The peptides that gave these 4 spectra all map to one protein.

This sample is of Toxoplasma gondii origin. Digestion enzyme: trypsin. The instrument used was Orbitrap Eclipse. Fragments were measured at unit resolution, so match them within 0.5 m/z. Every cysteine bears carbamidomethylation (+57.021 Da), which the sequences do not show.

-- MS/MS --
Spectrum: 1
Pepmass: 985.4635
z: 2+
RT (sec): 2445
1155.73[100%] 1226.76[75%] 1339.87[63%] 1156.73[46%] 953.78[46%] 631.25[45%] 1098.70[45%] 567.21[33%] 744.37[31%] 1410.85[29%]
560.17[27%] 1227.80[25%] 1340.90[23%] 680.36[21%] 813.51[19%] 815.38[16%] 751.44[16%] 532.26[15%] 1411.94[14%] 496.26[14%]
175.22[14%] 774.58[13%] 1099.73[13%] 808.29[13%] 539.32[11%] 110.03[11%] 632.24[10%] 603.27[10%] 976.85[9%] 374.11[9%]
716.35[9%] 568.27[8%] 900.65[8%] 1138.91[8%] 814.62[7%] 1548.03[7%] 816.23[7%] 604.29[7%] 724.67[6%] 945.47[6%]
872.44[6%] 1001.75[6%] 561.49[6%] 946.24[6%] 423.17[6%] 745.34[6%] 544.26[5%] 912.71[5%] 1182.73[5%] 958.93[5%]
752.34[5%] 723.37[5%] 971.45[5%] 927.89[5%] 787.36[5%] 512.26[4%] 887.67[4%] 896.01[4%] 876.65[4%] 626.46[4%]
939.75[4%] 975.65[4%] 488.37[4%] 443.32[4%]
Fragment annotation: 175.22 = y1, 374.11 = y3, 813.51 = y7, 900.65 = y8, 1001.75 = y9, 1098.70 = y10, 1155.73 = y11, 1226.76 = y12, 1339.87 = y13, 1410.85 = y14, 1548.03 = y15, 774.58 = y15++, 423.17 = b3, 560.17 = b4, 631.25 = b5, 744.37 = b6, 815.38 = b7, 872.44 = b8, 532.26 = a4, 603.27 = a5, 787.36 = a7, 716.35 = a6 or y6, 976.85 = parent-H2O++, 110.03 = immonium H, 632.24 = b5 isotope, 745.34 = b6 isotope, 814.62 = y7 isotope, 816.23 = b7 isotope, 1099.73 = y10 isotope, 1156.73 = y11 isotope, 1227.80 = y12 isotope, 1340.90 = y13 isotope, 1411.94 = y14 isotope
Top hit: DCM(ox)HALAGPTSPTQLAQR
Estimated confidence: firm, 99%

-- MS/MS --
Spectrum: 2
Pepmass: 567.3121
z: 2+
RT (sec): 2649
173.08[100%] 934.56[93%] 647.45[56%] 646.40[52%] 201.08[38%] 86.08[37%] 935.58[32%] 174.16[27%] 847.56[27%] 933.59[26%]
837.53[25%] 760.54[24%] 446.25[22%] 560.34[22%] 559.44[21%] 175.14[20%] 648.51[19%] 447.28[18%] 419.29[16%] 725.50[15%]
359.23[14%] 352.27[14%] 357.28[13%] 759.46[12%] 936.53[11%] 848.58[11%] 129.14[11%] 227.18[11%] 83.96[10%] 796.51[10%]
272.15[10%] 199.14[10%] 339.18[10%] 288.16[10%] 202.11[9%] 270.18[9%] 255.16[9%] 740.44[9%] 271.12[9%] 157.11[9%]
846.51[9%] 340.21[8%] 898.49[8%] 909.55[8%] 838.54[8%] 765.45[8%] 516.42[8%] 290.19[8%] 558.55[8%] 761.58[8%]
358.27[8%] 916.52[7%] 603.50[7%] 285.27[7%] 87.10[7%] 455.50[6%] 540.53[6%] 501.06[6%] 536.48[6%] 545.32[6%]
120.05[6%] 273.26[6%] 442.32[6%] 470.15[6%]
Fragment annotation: 175.14 = y1, 272.15 = y2, 359.23 = y3, 446.25 = y4, 559.44 = y5, 646.40 = y6, 759.46 = y7, 846.51 = y8, 933.59 = y9, 201.08 = b2, 288.16 = b3, 157.11 = y1-H2O, 255.16 = y2-NH3, 916.52 = y9-NH3, 270.18 = b3-H2O, 357.28 = b4-H2O, 470.15 = b5-H2O, 173.08 = a2, 558.55 = parent-H2O++, 86.08 = immonium L/I
Top hit: SLSSLSLSSPR
Estimated confidence: firm, 99%

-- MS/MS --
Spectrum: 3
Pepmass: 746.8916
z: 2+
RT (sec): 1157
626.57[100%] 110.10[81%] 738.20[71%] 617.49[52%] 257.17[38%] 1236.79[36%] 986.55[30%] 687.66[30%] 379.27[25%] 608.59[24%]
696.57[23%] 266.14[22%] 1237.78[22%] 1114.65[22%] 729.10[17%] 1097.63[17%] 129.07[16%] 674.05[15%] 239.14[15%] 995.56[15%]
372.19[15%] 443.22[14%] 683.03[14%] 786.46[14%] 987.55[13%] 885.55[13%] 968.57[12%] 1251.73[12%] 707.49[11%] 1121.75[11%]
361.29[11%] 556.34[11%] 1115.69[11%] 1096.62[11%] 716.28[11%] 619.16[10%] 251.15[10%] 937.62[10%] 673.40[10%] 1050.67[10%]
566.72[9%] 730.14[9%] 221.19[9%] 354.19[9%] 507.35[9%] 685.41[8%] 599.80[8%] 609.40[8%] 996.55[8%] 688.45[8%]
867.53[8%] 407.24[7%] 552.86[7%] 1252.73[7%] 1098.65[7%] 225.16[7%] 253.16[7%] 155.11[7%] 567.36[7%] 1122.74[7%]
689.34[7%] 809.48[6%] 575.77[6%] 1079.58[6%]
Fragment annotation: 257.17 = y2, 372.19 = y3, 443.22 = y4, 556.34 = y5, 685.41 = y6, 786.46 = y7, 885.55 = y8, 986.55 = y9, 1114.65 = y10, 1251.73 = y11, 626.57 = y11++, 683.03 = y12++, 379.27 = b3, 507.35 = b4, 707.49 = b6, 937.62 = b8, 1050.67 = b9, 1121.75 = b10, 1236.79 = b11, 687.66 = b12++, 239.14 = y2-H2O, 354.19 = y3-H2O, 867.53 = y8-H2O, 968.57 = y9-H2O, 1096.62 = y10-H2O, 1097.63 = y10-NH3, 617.49 = y11-H2O++, 674.05 = y12-H2O++, 225.16 = b2-NH3, 361.29 = b3-H2O, 738.20 = parent-H2O++, 110.10 = immonium H, 987.55 = y9 isotope, 1098.65 = y10-NH3 isotope, 1115.69 = y10 isotope, 1122.74 = b10 isotope, 1237.78 = b11 isotope, 1252.73 = y11 isotope
Top hit: KIHQTVTELADHT
Estimated confidence: firm, 99%

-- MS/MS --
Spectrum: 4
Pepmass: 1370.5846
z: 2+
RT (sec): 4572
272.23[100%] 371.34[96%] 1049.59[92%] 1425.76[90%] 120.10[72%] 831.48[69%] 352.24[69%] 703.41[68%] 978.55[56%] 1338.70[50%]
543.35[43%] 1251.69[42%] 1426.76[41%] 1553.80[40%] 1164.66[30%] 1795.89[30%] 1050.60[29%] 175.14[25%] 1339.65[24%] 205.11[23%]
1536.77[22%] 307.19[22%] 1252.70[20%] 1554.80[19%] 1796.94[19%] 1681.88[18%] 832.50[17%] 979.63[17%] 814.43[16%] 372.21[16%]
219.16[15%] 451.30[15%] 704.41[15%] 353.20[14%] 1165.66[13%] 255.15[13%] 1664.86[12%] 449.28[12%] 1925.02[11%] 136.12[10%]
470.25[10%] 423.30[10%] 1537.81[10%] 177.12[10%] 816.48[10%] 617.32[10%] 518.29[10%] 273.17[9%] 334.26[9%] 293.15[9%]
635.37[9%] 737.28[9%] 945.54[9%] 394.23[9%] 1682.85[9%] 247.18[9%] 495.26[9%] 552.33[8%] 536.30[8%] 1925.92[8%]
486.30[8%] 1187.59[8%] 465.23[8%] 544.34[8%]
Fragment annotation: 175.14 = y1, 272.23 = y2, 371.34 = y3, 486.30 = y4, 543.35 = y5, 703.41 = y6, 831.48 = y7, 978.55 = y8, 1049.59 = y9, 1164.66 = y10, 1251.69 = y11, 1338.70 = y12, 1425.76 = y13, 1553.80 = y14, 1681.88 = y15, 1795.89 = y16, 1925.02 = y17, 205.11 = b2, 352.24 = b3, 451.30 = b4, 816.48 = b7, 945.54 = b8, 1187.59 = b10, 255.15 = y2-NH3, 814.43 = y7-NH3, 1536.77 = y14-NH3, 1664.86 = y15-NH3, 334.26 = b3-H2O, 635.37 = b6-H2O, 177.12 = a2, 423.30 = a4, 120.10 = immonium F, 136.12 = immonium Y, 353.20 = b3 isotope, 372.21 = y3 isotope, 544.34 = y5 isotope, 704.41 = y6 isotope, 832.50 = y7 isotope, 979.63 = y8 isotope, 1050.60 = y9 isotope, 1165.66 = y10 isotope, 1252.70 = y11 isotope, 1339.65 = y12 isotope, 1426.76 = y13 isotope, 1537.81 = y14-NH3 isotope, 1554.80 = y14 isotope, 1682.85 = y15 isotope, 1796.94 = y16 isotope, 1925.92 = y17 isotope
Top hit: GFFVSDYENQQSSSDAFQCGDVPR
Estimated confidence: firm, 99%

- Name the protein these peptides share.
  Uncharacterized protein (TGME49_227000, S8F125).

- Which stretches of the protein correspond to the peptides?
  SLSSLSLSSPR (154-164), GFFVSDYENQQSSSDAFQCGDVPR (266-289), DCMHALAGPTSPTQLAQR (983-1000), KIHQTVTELADHT (1070-1082).

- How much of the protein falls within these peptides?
  6% of the protein: 66 of 1082 residues.